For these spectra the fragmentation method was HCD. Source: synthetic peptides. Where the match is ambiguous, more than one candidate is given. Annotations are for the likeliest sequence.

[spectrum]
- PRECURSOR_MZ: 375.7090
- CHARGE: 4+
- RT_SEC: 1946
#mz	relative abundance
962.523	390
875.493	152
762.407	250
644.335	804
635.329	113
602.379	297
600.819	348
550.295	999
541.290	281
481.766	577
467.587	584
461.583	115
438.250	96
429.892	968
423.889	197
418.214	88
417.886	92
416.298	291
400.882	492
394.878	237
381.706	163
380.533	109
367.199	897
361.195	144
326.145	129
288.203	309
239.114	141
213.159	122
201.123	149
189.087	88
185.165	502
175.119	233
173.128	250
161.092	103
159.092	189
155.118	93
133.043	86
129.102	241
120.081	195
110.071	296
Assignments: 175.119 (y1), 288.203 (y2), 416.298 (y3), 602.379 (y4), 762.407 (y5), 381.706 (y5++), 875.493 (y6), 438.250 (y6++), 962.523 (y7), 481.766 (y7++), 550.295 (y8++), 367.199 (y8+++), 600.819 (y9++), 400.882 (y9+++), 644.335 (y10++), 429.892 (y10+++), 467.587 (y11+++), 213.159 (b2), 541.290 (y8-H2O++), 635.329 (y10-H2O++), 185.165 (a2), 161.092 (ST-CO internal), 173.128 (LS-CO internal), 189.087 (ST internal), 201.123 (LS internal), 239.114 (TH internal), 326.145 (STH internal), 110.071 (Imm-H), 133.043 (Imm-C(cam)), 159.092 (Imm-W)
Potential peptides: {"VLSTHSLC[+57.0215]WKLR": "99%"}
Mods: carbamidomethylation on C8; Formula: C67H110N20O17S; Calculated monoisotopic mass: 1498.8079 Da; Measured neutral mass: 1498.807 Da; Order taken from the database: none